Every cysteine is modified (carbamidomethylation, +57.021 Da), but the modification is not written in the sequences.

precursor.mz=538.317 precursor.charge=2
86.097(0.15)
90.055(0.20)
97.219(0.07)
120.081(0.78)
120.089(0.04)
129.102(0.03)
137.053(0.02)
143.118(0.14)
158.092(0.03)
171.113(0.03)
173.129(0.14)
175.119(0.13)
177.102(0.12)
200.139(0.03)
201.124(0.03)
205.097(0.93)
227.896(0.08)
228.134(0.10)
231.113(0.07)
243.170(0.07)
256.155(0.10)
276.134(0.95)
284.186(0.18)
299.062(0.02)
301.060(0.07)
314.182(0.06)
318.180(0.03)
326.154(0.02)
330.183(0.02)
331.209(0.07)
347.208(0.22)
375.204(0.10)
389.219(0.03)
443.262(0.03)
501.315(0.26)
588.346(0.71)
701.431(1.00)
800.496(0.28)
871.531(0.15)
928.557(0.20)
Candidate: FGAVLSGLGVR 99%
Theoretical neutral mass: 1074.6186 Da
Bond coverage: 8 of 10
Precursor neutral mass: 1074.619 Da
Order taken from the database: G7-L8, G9-V10
Assigned peaks:
86.097(0.15) imm. L/I
90.055(0.20) none
97.219(0.07) none
120.081(0.78) imm. F
120.089(0.04) none
129.102(0.03) none
137.053(0.02) none
143.118(0.14) AV-28 internal
158.092(0.03) y1-17
171.113(0.03) AV internal
173.129(0.14) LS-28 internal
175.119(0.13) y1
177.102(0.12) a2
200.139(0.03) none
201.124(0.03) LS internal
205.097(0.93) b2
227.896(0.08) none
228.134(0.10) GAV internal
231.113(0.07) none
243.170(0.07) none
256.155(0.10) none
276.134(0.95) b3
284.186(0.18) none
299.062(0.02) none
301.060(0.07) none
314.182(0.06) y3-17
318.180(0.03) none
326.154(0.02) none
330.183(0.02) none
331.209(0.07) y3
347.208(0.22) a4
375.204(0.10) b4
389.219(0.03) none
443.262(0.03) none
501.315(0.26) y5
588.346(0.71) y6
701.431(1.00) y7
800.496(0.28) y8
871.531(0.15) y9
928.557(0.20) y10

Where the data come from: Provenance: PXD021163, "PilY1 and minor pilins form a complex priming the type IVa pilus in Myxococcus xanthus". The sample is from Myxococcus xanthus DK 1622. Sample conditions: strain: DK1622 derivative. Digested with trypsin. Measured on Q Exactive.